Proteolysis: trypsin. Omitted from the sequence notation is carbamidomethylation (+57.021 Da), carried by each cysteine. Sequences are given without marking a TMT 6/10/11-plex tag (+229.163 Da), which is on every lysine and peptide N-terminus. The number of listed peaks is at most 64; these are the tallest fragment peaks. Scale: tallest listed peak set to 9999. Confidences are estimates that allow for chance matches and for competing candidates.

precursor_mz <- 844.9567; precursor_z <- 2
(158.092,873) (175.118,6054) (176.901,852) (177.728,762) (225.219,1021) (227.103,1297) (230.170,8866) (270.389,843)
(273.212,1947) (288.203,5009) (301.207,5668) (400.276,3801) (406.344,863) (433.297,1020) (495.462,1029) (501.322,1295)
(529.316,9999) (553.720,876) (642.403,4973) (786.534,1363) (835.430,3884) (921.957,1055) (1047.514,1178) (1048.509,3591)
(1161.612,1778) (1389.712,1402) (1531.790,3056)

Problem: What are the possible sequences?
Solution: AVELPDSFSPELR [99%]

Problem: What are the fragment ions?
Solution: 158.092 = y(1)-17, 175.118 = y(1), 227.103 = int(PE), 230.170 = tag ion, 273.212 = a(1), 288.203 = y(2), 301.207 = b(1), 400.276 = b(2), 501.322 = a(3), 529.316 = b(3), 642.403 = b(4), 835.430 = y(7), 1047.514 = y(9)

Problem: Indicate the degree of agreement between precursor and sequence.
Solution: The theoretical value, m/z 844.9565, yields a relative error of +0.3 ppm.

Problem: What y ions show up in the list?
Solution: y1, y2, y7 and y9.

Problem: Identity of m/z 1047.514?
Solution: What appears at m/z 1047.514 is y(9), namely the last 9 residues (PDSFSPELR), charge 1+.

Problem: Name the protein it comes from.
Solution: Beta-adrenergic receptor kinase 1 (GRK2, P25098), residues 410 to 422.